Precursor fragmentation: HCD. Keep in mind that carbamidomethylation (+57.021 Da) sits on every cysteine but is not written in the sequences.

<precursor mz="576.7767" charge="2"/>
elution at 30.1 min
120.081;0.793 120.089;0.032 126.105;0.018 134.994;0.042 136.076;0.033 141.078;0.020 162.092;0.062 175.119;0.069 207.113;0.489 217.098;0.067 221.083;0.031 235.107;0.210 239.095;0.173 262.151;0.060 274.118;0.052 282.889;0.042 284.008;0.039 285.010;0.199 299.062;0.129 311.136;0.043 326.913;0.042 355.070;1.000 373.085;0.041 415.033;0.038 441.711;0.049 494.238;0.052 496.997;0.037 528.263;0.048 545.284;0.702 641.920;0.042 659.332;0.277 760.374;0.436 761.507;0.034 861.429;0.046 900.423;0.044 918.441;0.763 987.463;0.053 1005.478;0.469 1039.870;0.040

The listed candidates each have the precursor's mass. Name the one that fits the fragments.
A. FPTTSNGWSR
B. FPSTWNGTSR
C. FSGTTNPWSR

The answer is C.

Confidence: 99%
Peak identities:
120.081  F immonium
918.441  y8
545.284  y4
207.113  a2
1005.478  y9
760.374  y6
659.332  y5
235.107  b2
175.119  y1
217.098  b2-H2O
262.151  y2
987.463  y9-H2O
274.118  b3-H2O
494.238  y9-H2O²⁺
528.263  y4-NH3
861.429  y7
900.423  y8-H2O